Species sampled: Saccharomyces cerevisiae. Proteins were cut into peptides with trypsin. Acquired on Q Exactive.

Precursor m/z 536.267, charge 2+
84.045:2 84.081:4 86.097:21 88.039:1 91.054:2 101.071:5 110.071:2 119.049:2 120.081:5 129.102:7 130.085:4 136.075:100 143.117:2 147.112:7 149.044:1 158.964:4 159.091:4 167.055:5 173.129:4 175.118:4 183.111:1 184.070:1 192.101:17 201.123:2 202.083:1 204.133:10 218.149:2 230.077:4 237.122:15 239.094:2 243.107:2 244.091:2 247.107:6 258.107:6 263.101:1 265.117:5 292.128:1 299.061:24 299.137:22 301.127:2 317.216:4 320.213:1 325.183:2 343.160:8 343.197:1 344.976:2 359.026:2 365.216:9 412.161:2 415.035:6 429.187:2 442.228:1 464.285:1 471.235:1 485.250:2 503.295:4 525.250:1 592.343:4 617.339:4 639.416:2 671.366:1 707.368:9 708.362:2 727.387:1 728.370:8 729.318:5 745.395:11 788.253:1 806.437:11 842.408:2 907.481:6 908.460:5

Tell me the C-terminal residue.
It is lysine (K).

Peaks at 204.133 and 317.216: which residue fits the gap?
The separation is 113.083, consistent with leucine or isoleucine (L/I) at residue mass 113.084.

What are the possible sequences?
YYQNWLGK (prob. 99%)

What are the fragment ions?
y1: 147.112
y2: 204.133
y3: 317.216
y4: 503.295
y5: 617.339
y6: 745.395
y7: 908.460
y1-H2O: 129.102
y1-NH3: 130.085
y6-NH3: 728.370
a2: 299.137
int(QN): 243.107
int(YQ): 292.128
int(NW): 301.127
int(QNW): 429.187
int(NWLG): 471.235
immonium Q-NH3: 84.045
immonium K-NH3: 84.081
immonium L/I: 86.097
immonium Q: 101.071
immonium Y: 136.075
immonium W: 159.091

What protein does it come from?
Quinidine resistance protein 2 (QDR2, P40474), residues 369 to 376.

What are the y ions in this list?
y1, y2, y3, y4, y5, y6 and y7.

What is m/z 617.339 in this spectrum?
It is y5 at m/z 617.339: the last 5 residues (NWLGK), charge 1+.

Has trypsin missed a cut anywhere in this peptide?
Count: 0.